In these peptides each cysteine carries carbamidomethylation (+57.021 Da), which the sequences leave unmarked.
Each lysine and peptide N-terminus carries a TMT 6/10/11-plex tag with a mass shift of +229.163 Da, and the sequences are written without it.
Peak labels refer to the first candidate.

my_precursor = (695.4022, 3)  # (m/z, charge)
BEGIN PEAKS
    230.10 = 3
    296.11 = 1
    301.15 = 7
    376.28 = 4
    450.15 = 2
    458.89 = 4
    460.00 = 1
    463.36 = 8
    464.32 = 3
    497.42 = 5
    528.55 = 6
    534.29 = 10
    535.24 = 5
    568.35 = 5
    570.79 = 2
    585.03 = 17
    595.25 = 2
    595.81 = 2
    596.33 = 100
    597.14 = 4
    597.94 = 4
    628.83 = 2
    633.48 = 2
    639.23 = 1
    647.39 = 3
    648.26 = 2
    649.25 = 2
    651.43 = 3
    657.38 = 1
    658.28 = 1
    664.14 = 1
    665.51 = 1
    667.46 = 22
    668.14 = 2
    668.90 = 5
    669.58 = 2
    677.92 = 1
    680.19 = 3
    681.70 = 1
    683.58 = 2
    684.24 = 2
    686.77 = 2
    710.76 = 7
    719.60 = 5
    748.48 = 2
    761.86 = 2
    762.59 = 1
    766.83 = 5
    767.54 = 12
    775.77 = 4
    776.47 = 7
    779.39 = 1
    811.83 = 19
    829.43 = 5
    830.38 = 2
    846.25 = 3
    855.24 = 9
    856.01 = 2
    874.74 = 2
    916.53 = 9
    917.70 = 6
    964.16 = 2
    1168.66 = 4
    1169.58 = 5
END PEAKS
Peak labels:
mz,ion
376.28,y(1)
463.36,y(2)
534.29,y(3)
647.39,y(4)
748.48,y(5)
916.53,y(7)
458.89,y(7)(2+)
829.43,b(5)
1168.66,b(8)
585.03,b(8)(2+)
633.48,b(9)(2+)
668.90,b(10)(2+)
719.60,b(11)(2+)
811.83,b(13)(2+)
855.24,b(14)(2+)
464.32,y(2) 13C
648.26,y(4) 13C
830.38,b(5) 13C
917.70,y(7) 13C
Top candidate: EHLGYPELPATIASK, confident
Monoisotopic mass: 2083.1719 Da | Precursor error: +6.2 ppm | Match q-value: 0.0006 | Organism: Escherichia coli | Neutral mass: 2083.185 Da | Residues the ladder does not order: E1-Y5, P6-L8

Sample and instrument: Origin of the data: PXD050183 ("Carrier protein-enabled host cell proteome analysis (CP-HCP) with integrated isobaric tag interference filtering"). Material from Escherichia coli was analysed. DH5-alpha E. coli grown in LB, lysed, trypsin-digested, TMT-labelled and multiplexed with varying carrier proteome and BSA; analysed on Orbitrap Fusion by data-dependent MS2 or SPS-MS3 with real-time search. Proteolysis was carried out with trypsin. The mass spectrometer used was Orbitrap Fusion, with CID as the fragmentation method. Fragment tolerance: 0.5 m/z.